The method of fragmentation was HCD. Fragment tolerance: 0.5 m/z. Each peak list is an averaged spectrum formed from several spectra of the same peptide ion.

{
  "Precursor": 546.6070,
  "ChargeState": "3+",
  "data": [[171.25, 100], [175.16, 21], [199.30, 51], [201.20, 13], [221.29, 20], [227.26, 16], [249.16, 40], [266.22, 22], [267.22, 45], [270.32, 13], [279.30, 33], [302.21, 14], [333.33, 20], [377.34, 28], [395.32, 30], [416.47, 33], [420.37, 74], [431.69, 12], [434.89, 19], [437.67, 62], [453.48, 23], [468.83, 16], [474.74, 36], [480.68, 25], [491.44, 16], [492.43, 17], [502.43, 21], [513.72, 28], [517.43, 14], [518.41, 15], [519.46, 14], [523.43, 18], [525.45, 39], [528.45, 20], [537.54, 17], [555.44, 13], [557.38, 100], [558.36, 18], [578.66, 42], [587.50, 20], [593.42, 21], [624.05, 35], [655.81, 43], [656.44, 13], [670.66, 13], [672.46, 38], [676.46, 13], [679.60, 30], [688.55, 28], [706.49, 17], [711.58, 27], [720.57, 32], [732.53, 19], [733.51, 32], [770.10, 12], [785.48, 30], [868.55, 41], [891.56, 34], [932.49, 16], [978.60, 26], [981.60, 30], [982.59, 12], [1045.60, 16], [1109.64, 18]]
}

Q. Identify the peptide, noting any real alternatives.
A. VVEHQIM(ox)LDHSTGR - almost certain, 99%

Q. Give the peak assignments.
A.
y1: 175.16
y3: 333.33
y4: 420.37
y5: 557.38
y5 2+: 279.30
y6: 672.46
y7: 785.48
y8: 932.49
y9: 1045.60
y9 2+: 523.43
y10 2+: 587.50
y11 2+: 655.81
y11 3+: 437.67
y12 2+: 720.57
y13 2+: 770.10
b2: 199.30
b5: 593.42
b6: 706.49
b13 2+: 732.53
y12-H2O 2+: 711.58
b6-H2O: 688.55
a2: 171.25
y5 isotope: 558.36

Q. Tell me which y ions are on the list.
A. y1, y3, y4, y5, y6, y7, y8, y9, y10, y11, y12 and y13.

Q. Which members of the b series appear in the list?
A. b2, b5, b6 and b13.

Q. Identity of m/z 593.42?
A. m/z: 593.42 | Ion: b5 | Description: the first 5 residues (VVEHQ), charge 1+

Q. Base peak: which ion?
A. The signal at m/z 557.38 corresponds to y5, namely the last 5 residues (HSTGR), charge 1+.